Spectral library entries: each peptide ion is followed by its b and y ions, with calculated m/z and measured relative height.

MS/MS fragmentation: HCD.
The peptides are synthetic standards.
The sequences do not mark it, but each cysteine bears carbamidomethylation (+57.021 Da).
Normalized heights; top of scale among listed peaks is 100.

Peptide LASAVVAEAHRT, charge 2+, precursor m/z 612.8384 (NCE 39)
1111.5854 / 8 [y11], 1040.5483 / 29 [y10]
953.5163 / 14 [y9], 882.4792 / 37 [y8]
783.4108 / 100 [y7], 684.3423 / 83 [y6]
613.3052 / 30 [y5], 520.7778 / 1 [y10^2]
484.2627 / 40 [y4], 442.2660 / 7 [b5]
441.7432 / 2 [y8^2], 413.2256 / 12 [y3]
392.2090 / 7 [y7^2], 343.1976 / 15 [b4]
342.6748 / 4 [y6^2], 276.1666 / 11 [y2]
272.1605 / 28 [b3], 185.1284 / 50 [b2]
120.0655 / 2 [y1]

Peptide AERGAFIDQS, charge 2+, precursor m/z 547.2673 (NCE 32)
988.4847 / 4 [b9], 893.4476 / 1 [y8]
860.4261 / 79 [b8], 745.3992 / 68 [b7]
632.3151 / 100 [b6], 485.2467 / 15 [b5]
430.7167 / 10 [b8^2], 414.2096 / 2 [b4]
373.2032 / 2 [b7^2], 357.1881 / 7 [b3]
349.1354 / 3 [y3], 316.6612 / 3 [b6^2]
234.1084 / 8 [y2], 201.0870 / 2 [b2]
106.0499 / 7 [y1]

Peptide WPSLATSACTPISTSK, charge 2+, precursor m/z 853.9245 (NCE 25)
1520.7625 / 7 [y15], 1423.7097 / 44 [y14]
1336.6777 / 29 [y13], 1285.6245 / 9 [b12]
1223.5936 / 63 [y12], 1152.5565 / 81 [y11]
1075.4877 / 10 [b10], 1051.5088 / 54 [y10]
964.4768 / 33 [y9], 893.4397 / 36 [y8]
760.8849 / 100 [y15^2], 743.3723 / 9 [b7]
733.4091 / 9 [y7], 712.3585 / 6 [y14^2]
656.3402 / 9 [b6], 632.3614 / 42 [y6]
555.2925 / 30 [b5], 484.2554 / 11 [b4]
422.2245 / 30 [y4], 371.1714 / 9 [b3]
335.1925 / 8 [y3], 284.1393 / 20 [b2]
234.1448 / 19 [y2], 147.1128 / 5 [y1]

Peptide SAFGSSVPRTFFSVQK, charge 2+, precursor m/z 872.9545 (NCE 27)
1598.7961 / 50 [b15], 1586.8325 / 3 [y14]
1470.7375 / 100 [b14], 1439.7642 / 29 [y13]
1382.7427 / 9 [y12], 1371.6692 / 29 [b13]
1295.7107 / 18 [y11], 1284.6372 / 29 [b12]
1208.6786 / 9 [y10], 1137.5687 / 15 [b11]
1109.6102 / 88 [y9], 1012.5574 / 6 [y8]
889.4526 / 3 [b9], 829.4385 / 9 [y15^2]
799.9017 / 6 [b15^2], 793.9199 / 68 [y14^2]
720.3857 / 32 [y13^2], 691.8750 / 12 [y12^2]
686.3383 / 9 [b13^2], 648.3589 / 9 [y11^2]
642.8222 / 6 [b12^2], 636.2988 / 6 [b7]
608.3402 / 9 [y5], 604.8430 / 6 [y10^2]
537.2303 / 6 [b6], 461.2718 / 21 [y4]
374.2398 / 18 [y3], 363.1663 / 15 [b4]
306.1448 / 9 [b3], 275.1714 / 53 [y2]
159.0764 / 6 [b2], 147.1128 / 41 [y1]

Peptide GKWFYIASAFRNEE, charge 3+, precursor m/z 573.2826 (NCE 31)
1199.5691 / 1 [y10], 1036.5059 / 4 [y9]
1024.5250 / 3 [b9], 953.4880 / 4 [b8]
923.4218 / 61 [y8], 866.4559 / 11 [b7]
852.3846 / 100 [y7], 795.4188 / 27 [b6]
785.8937 / 2 [b13^2], 765.3526 / 52 [y6]
721.3724 / 2 [b12^2], 694.3155 / 92 [y5]
682.3348 / 55 [b5], 547.2471 / 25 [y4]
519.2714 / 14 [b4], 433.7316 / 2 [b7^2]
426.6960 / 4 [y7^2], 398.2130 / 5 [b6^2]
391.1460 / 2 [y3], 383.1799 / 6 [y6^2]
372.2030 / 7 [b3], 347.6614 / 4 [y5^2]
341.6710 / 3 [b5^2], 186.1237 / 16 [b2]
148.0604 / 22 [y1]

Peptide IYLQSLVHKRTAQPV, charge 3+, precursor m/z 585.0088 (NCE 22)
820.4676 / 28 [y14^2], 769.9437 / 22 [b13^2]
738.9359 / 100 [y13^2], 682.3939 / 19 [y12^2]
618.3646 / 11 [y11^2], 390.2387 / 6 [b3]
277.1547 / 39 [b2], 215.1390 / 19 [y2]

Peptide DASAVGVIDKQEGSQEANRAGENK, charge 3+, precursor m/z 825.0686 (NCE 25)
1065.0327 / 30 [y20^2], 1015.4985 / 100 [y19^2]
986.9878 / 10 [y18^2], 937.4536 / 30 [y17^2]
880.9116 / 10 [y16^2], 823.3981 / 10 [y15^2]
444.2089 / 20 [b5], 345.1405 / 20 [b4]

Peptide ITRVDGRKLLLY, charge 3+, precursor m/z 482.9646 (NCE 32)
667.4012 / 5 [y11^2], 633.4062 / 66 [b11^2]
585.3355 / 53 [b5], 576.8642 / 100 [b10^2]
521.3334 / 2 [y4], 520.3222 / 29 [b9^2]
463.7802 / 8 [b8^2], 431.7791 / 20 [y7^2]
408.2493 / 2 [y3], 399.7327 / 2 [b7^2]
371.2401 / 1 [b3], 295.1652 / 10 [y2]
215.1390 / 3 [b2], 182.0812 / 42 [y1]

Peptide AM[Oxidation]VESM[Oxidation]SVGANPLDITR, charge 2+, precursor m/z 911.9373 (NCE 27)
1604.7948 / 8 [y15], 1505.7264 / 13 [y14]
1434.6239 / 2 [b14], 1376.6838 / 30 [y13]
1289.6519 / 11 [y12], 1142.6165 / 31 [y11]
1109.4602 / 7 [b11], 1055.5844 / 17 [y10]
995.4172 / 5 [b10], 956.5160 / 100 [y9]
924.3801 / 3 [b9], 899.4945 / 13 [y8]
876.4188 / 1 [y16^2], 867.3586 / 9 [b8]
828.4574 / 26 [y7], 802.9011 / 11 [y15^2]
768.2903 / 6 [b7], 753.3669 / 2 [y14^2]
714.4145 / 49 [y6], 688.8456 / 2 [y13^2]
681.2582 / 6 [b6], 534.2228 / 5 [b5]
504.2776 / 11 [y4], 447.1908 / 14 [b4]
389.2507 / 15 [y3], 318.1482 / 19 [b3]
276.1666 / 15 [y2], 219.0798 / 27 [b2]
175.1190 / 6 [y1]

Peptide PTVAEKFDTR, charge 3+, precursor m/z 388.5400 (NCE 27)
866.4366 / 18 [y7], 795.3995 / 8 [y6]
666.3569 / 12 [y5], 626.3508 / 1 [b6]
538.2620 / 34 [y4], 533.7800 / 31 [y9^2]
498.2558 / 4 [b5], 483.2562 / 24 [y8^2]
444.7267 / 3 [b8^2], 433.7220 / 30 [y7^2]
398.2034 / 4 [y6^2], 391.1936 / 25 [y3]
387.2133 / 2 [b7^2], 369.2133 / 8 [b4]
333.6821 / 9 [y5^2], 298.1761 / 7 [b3]
276.1666 / 100 [y2], 269.6346 / 6 [y4^2]
199.1077 / 16 [b2], 175.1190 / 4 [y1]

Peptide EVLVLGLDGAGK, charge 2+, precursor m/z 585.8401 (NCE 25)
942.5618 / 30 [y10], 829.4778 / 33 [y9]
730.4094 / 100 [y8], 617.3253 / 98 [y7]
611.3763 / 2 [b6], 560.3038 / 8 [y6]
554.3548 / 8 [b5], 471.7846 / 6 [y10^2]
447.2198 / 8 [y5], 441.2708 / 26 [b4]
415.2425 / 3 [y9^2], 365.7083 / 3 [y8^2]
342.2024 / 41 [b3], 332.1928 / 7 [y4]
275.1714 / 1 [y3], 229.1183 / 39 [b2]
204.1343 / 4 [y2]

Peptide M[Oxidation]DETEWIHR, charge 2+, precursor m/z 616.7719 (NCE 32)
1085.5011 / 27 [y8], 1058.4248 / 2 [b8]
970.4741 / 43 [y7], 921.3658 / 3 [b7]
841.4315 / 91 [y6], 808.2818 / 5 [b6]
740.3839 / 58 [y5], 622.2025 / 9 [b5]
611.3412 / 92 [y4], 543.2542 / 6 [y8^2]
493.1599 / 12 [b4], 485.7407 / 8 [y7^2]
425.2619 / 65 [y3], 421.2194 / 7 [y6^2]
392.1122 / 44 [b3], 370.6956 / 2 [y5^2]
312.1779 / 100 [y2], 306.1743 / 2 [y4^2]
263.0696 / 69 [b2], 175.1190 / 72 [y1]